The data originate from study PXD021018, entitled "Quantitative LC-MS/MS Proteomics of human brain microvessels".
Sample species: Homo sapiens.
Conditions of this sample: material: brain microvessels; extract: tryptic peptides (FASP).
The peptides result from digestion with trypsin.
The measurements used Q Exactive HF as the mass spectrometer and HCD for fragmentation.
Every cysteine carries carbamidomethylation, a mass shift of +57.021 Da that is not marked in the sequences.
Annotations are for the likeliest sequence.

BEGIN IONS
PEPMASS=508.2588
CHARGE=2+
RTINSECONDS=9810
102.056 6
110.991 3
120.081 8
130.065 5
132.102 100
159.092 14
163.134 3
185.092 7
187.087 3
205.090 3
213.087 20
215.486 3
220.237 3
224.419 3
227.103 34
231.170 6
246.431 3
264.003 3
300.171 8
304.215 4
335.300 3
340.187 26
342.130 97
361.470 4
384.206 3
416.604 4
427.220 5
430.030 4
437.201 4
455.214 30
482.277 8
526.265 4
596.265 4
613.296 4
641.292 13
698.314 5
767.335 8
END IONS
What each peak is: 102.056 -> E immonium | 132.102 -> y1 | 159.092 -> W immonium | 185.092 -> a2 | 213.087 -> b2 | 227.103 -> int(PE) | 231.170 -> y2 | 300.171 -> int(LW) | 340.187 -> int(PEL) | 342.130 -> b3 | 427.220 -> a4 | 437.201 -> b4-H2O | 455.214 -> b4 | 526.265 -> int(PELW) | 613.296 -> a5 | 641.292 -> b5 | 698.314 -> b6 | 767.335 -> b7-H2O
ID: DPELWGSVL
Reliability: 99%
Modified residues: none | Formula: C47H70N10O15 | Calculated mass: 1014.5022 Da | Precursor error: +0.8 ppm | Cleavages seen: 7 of 8 | Source protein: Clathrin heavy chain 1 (CLTC, Q00610) | Location: 952-960 | Peptide ends: one end was not made by the enzyme | Order not fixed by the main ion series: D1-P2